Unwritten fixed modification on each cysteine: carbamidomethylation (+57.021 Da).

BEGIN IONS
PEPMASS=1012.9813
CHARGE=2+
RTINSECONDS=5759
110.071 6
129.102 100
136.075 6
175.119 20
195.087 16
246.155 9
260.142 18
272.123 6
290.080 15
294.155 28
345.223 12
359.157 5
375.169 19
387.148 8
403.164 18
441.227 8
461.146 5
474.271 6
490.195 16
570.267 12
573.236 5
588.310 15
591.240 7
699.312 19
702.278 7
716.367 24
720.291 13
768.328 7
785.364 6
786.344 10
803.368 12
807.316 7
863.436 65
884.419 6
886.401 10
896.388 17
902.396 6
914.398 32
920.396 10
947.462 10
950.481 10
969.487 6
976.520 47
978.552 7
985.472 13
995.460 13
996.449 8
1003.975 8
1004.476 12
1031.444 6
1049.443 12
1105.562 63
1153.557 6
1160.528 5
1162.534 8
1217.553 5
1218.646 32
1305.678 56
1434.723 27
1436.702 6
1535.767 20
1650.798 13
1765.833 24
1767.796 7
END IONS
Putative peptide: MKDDTESLEIFQNEVAR
Estimated probability: 99%
Modifications: none
Formula: C85H137N23O32S
Calculated monoisotopic mass: 2023.9521 Da
Precursor error: -2.0 ppm
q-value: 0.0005
Protein match: Endoplasmic reticulum resident protein 44 (Erp44, Q9D1Q6)
Position in protein: 269-285
Stretches of unproven order: none
Labelled peaks: 175.119 -> y1; 246.155 -> y2; 260.142 -> b2; 345.223 -> y3; 359.157 -> int KDD; 375.169 -> b3; 474.271 -> y4; 490.195 -> b4; 573.236 -> b5-H2O; 588.310 -> y5; 591.240 -> b5; 702.278 -> b6-H2O; 716.367 -> y6; 720.291 -> b6; 807.316 -> b7; 863.436 -> y7; 902.396 -> b8-H2O; 920.396 -> b8; 947.462 -> y16++; 976.520 -> y8; 1003.975 -> p-H2O++; 1004.476 -> p-NH3++; 1031.444 -> b9-H2O; 1049.443 -> b9; 1105.562 -> y9; 1162.534 -> b10; 1218.646 -> y10; 1305.678 -> y11; 1434.723 -> y12; 1535.767 -> y13; 1650.798 -> y14; 1765.833 -> y15

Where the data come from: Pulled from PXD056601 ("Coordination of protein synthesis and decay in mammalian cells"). The origin of the sample is Mus musculus. enzyme=trypsin. Note that the data were acquired on Orbitrap Exploris 480 with HCD fragmentation.